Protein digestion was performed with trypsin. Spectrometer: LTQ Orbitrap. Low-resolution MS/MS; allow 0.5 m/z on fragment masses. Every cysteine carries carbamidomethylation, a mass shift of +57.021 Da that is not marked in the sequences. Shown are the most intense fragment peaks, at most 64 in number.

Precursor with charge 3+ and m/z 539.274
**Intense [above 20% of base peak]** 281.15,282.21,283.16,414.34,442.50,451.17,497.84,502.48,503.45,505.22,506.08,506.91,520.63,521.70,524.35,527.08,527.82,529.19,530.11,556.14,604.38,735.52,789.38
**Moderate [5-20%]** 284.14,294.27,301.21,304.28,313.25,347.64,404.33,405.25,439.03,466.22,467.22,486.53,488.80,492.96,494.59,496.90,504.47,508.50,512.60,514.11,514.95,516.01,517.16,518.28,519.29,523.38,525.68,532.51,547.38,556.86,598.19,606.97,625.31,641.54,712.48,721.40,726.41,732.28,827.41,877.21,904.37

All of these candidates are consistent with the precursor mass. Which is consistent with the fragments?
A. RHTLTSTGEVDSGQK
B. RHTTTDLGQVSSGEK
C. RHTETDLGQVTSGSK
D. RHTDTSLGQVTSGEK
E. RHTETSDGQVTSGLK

E
Matched b and y ions by option: 4 for A, 6 for B, 7 for C, 4 for D and 18 for E.

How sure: confident
Assigned peaks:
  294.27 b2
  313.25 b5++
  404.33 y4
  414.34 b7++
  505.22 y5
  506.91 b9++
  524.35 b4
  556.14 b10++
  604.38 y6
  606.97 b11++
  625.31 b5
  712.48 b6
  732.28 y7
  735.52 b14++
  789.38 y8
  827.41 b7
  904.37 y9